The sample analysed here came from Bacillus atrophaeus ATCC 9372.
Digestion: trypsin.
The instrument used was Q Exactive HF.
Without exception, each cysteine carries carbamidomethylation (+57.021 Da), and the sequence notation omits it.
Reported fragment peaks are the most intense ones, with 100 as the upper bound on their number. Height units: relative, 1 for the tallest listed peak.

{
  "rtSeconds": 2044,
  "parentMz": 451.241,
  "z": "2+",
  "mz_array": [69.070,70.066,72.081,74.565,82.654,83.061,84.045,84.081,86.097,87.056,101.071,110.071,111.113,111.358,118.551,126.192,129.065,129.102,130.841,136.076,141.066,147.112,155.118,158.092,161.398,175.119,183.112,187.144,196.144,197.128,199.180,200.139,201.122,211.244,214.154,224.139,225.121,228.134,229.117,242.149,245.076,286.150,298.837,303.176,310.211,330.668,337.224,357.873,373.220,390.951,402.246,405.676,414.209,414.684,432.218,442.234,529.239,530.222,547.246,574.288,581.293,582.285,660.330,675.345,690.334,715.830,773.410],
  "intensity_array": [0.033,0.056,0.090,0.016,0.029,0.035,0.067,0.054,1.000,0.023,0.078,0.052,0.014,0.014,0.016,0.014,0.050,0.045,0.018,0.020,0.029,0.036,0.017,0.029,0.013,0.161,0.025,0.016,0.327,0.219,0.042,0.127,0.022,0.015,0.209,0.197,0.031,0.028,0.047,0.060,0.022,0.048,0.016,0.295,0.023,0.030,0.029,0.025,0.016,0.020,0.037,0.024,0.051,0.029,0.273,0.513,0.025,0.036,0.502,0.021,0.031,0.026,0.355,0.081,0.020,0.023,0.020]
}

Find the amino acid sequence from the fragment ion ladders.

Precursor m/z = 451.241, charge = 2+, neutral mass = 900.467 Da.

y ladder (C-terminus first), start = water + proton (19.018):
y1 175.119: +156.101 = R
y2 303.176: +128.057 = Q
y3 432.218: +129.042 = E
y4 547.246: +115.028 = D
y5 660.330: +113.084 = L/I
y6 773.410: +113.080 = L/I
From the last y ion to the whole peptide (MH+): 128.06 = Q

Calculated mass 900.466 Da; matched peptide QLIDEQR. The ladders do not distinguish L from I.

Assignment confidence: near certain, 99%
Annotated peaks: 84.045 is imm. E-H2O | 86.097 is imm. L/I | 101.071 is a1 | 158.092 is y1-NH3 | 175.119 is y1 | 201.122 is int. ID-CO | 214.154 is a2 | 224.139 is b2-H2O | 225.121 is b2-NH3 | 229.117 is int. ID | 242.149 is b2 | 245.076 is int. DE | 286.150 is y2-NH3 | 303.176 is y2 | 330.668 is y5^2 | 337.224 is b3-H2O | 414.209 is y3-H2O | 432.218 is y3 | 442.234 is prec-H2O^2 | 529.239 is y4-H2O | 530.222 is y4-NH3 | 547.246 is y4 | 581.293 is b5-H2O | 660.330 is y5 | 773.410 is y6